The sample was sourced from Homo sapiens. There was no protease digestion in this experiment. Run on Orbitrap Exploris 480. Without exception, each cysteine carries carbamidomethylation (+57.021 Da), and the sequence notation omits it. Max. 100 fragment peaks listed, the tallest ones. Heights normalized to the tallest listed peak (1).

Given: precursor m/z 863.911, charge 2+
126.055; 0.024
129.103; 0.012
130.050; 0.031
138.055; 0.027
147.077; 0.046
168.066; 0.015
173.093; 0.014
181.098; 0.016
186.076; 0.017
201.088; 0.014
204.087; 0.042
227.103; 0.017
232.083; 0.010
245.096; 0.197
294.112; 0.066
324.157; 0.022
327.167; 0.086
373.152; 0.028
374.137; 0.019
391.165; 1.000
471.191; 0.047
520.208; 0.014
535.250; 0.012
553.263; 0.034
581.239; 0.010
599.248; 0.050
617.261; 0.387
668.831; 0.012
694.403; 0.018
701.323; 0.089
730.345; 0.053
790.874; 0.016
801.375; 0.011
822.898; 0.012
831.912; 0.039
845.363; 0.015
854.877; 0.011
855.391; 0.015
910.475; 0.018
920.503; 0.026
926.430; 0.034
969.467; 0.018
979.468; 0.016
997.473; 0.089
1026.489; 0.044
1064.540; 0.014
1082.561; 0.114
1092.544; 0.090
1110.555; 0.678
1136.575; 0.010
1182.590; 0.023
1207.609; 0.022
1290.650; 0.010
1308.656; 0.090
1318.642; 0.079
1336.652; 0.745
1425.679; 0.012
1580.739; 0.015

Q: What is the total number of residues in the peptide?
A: Residue count: 16.

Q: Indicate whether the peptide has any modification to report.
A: Yes, modified as follows: oxidation on M15.

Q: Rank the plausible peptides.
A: {"EATDGARPQALPEPM[+15.9949]Q": 0.99}

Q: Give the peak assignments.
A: y1-NH3 (130.050), y1 (147.077), a2 (173.093), b2 (201.088), int. PE (227.103), int. PM[+15.9949] (245.096), y2 (294.112), int. PEP (324.157), y3-CH4SO (327.167), y3-H2O (373.152), y3-NH3 (374.137), y3 (391.165), int. PEPM[+15.9949] (471.191), y4 (520.208), y5-CH4SO (553.263), y5-H2O (599.248), y5 (617.261), b13++ (668.831), b7 (701.323), y6 (730.345), b15++ (790.874), y7 (801.375), parent-CH4SO++ (831.912), parent-NH3++ (855.391), b9 (926.430), b10-H2O (979.468), b10 (997.473), y9 (1026.489), a11 (1082.561), b11-H2O (1092.544), b11 (1110.555), y10 (1182.590), b12 (1207.609), a13 (1308.656), b13-H2O (1318.642), b13 (1336.652), y13 (1425.679), b15 (1580.739)

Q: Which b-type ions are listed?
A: b2, b7, b9, b10, b11, b12, b13 and b15.

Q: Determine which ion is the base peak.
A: The m/z 391.165 peak is y3, meaning the last 3 residues (PMQ), charge 1+.